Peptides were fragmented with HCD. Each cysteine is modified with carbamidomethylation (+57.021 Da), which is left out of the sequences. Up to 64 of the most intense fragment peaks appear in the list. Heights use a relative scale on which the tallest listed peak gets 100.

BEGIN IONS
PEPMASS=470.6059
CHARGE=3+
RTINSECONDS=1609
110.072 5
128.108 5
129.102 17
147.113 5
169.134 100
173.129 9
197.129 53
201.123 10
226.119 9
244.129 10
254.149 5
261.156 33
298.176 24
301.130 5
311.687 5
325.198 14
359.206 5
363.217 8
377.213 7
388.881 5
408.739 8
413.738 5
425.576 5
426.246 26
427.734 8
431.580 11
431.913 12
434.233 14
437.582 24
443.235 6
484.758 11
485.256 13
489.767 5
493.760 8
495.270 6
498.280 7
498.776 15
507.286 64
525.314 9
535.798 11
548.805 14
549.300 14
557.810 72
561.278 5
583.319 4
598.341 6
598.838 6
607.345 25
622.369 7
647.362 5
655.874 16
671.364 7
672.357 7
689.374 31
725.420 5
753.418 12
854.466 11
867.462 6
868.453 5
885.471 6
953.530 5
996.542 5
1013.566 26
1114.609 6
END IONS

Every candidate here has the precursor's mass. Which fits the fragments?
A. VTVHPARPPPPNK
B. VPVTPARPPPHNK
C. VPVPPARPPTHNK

Select B (VPVTPARPPPHNK). Matching the b and y ions to the spectrum gives 4 for A, 11 for B and 7 for C.

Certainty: very high, 99%
Peak identities:
| m/z | ion |
|---|---|
| 110.072 | imm(H) |
| 129.102 | y(1)-H2O |
| 147.113 | y(1) |
| 169.134 | a(2) |
| 173.129 | internal-VT-CO |
| 197.129 | b(2) |
| 201.123 | internal-VT |
| 244.129 | y(2)-NH3 |
| 261.156 | y(2) |
| 298.176 | internal-PVT |
| 325.198 | internal-PAR |
| 426.246 | internal-TPAR |
| 437.582 | y(12)(3+) |
| 495.270 | y(4) |
| 498.776 | y(9)-NH3(2+) |
| 507.286 | y(9)(2+) |
| 548.805 | y(10)-H2O(2+) |
| 549.300 | y(10)-NH3(2+) |
| 557.810 | y(10)(2+) |
| 598.341 | y(11)-H2O(2+) |
| 598.838 | y(11)-H2O(2+) isotope |
| 607.345 | y(11)(2+) |
| 622.369 | internal-PVTPAR |
| 647.362 | y(12)-NH3(2+) |
| 655.874 | y(12)(2+) |
| 689.374 | y(6) |
| 996.542 | y(9)-NH3 |
| 1013.566 | y(9) |
| 1114.609 | y(10) |